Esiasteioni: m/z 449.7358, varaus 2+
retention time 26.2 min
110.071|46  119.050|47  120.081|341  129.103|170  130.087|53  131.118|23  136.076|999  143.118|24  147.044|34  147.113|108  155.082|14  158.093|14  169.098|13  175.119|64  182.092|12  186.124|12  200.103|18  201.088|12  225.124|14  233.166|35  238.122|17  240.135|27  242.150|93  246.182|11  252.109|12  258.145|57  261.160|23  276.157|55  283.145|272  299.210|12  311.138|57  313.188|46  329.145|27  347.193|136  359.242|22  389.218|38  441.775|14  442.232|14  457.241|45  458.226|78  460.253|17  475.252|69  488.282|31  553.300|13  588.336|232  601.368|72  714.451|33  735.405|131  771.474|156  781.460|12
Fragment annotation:
  147.113 y1+
  276.157 y2+
  347.193 y3+
  475.252 y4+
  588.336 y5+
  735.405 y6+
  311.138 b2+
  129.103 y1-H2O+
  130.087 y1-NH3+
  258.145 y2-H2O+
  457.241 y4-H2O+
  458.226 y4-NH3+
  283.145 a2+
  200.103 QA internal
  201.088 AE internal
  233.166 FL-CO internal
  242.150 LQ internal
  261.160 FL internal
  313.188 LQA internal
  329.145 QAE internal
  389.218 FLQ internal
  442.232 LQAE internal
  460.253 FLQA internal
  120.081 Imm-F
  136.076 Imm-Y
Best match: YFLQAEK
Confidence: 0.99
Mods: none
Precursor mass error: -2.9 ppm
Explained intensity: 81%
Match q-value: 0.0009
Order not shown by the fragments: none

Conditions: The digesting enzyme was trypsin. Fragmentation method: HCD.